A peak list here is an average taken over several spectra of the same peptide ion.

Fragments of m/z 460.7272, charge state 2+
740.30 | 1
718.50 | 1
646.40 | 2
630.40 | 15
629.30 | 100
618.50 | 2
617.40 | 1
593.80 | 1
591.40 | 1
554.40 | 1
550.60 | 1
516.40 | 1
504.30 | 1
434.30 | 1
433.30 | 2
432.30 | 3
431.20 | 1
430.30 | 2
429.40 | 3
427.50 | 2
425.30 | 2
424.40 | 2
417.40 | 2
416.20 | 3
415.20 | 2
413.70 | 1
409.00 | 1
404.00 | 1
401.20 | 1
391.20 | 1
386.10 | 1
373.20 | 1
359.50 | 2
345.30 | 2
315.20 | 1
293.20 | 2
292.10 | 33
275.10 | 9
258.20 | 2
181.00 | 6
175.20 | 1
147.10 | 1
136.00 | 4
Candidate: YQPDLER
Estimated probability: 85%
Close rivals: n/a
Modified residues: none
Theoretical neutral mass: 919.4399 Da
Explained intensity: 68%
Taxon: Schizosaccharomyces pombe
Annotation:
275.10 → b2-NH3
292.10 → b2
629.30 → y5
630.40 → y5 13C

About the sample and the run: Organism: Schizosaccharomyces pombe. The peptide ions were fragmented by CID. Fragment tolerance: 0.5 m/z.